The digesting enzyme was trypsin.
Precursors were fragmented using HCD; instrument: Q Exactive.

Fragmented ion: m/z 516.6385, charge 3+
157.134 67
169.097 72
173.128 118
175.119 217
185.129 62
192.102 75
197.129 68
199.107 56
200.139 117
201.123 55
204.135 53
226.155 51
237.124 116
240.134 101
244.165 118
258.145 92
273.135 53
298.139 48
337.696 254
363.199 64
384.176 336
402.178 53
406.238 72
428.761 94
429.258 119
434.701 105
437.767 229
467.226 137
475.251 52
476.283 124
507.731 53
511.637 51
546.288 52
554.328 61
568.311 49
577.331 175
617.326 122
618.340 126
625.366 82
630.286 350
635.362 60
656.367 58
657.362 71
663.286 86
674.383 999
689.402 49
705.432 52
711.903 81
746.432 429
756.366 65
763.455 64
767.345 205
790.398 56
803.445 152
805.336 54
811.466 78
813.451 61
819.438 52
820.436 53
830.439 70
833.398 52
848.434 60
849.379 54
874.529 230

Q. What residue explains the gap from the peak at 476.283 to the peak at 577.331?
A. The residue matching the gap of 101.048 is threonine (T), residue mass 101.048.

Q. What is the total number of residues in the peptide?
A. Residue count: 13.

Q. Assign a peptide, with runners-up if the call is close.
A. LARYNKKPTITSR (very high, 99%)

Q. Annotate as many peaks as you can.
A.
674.38: y(6)
746.43: b(6)
337.70: y(6) 2+
874.53: b(7)
437.77: b(7) 2+
175.12: y(1)
577.33: y(5)
618.34: b(5)
476.28: y(4)
429.26: b(7)-NH3 2+
428.76: b(7)-H2O 2+
657.36: y(6)-NH3
157.13: a(2)
363.20: y(3)
185.13: b(2)
656.37: y(6)-H2O
199.11: internal PT
Another precursor seems to contribute: KPAEKKPAAEKAPVAAGAAEK [z=4] - b(2) 226.16, y(5) 475.25, y(6) 546.29, b(5) 554.33, y(7) 617.33, y(9) 813.45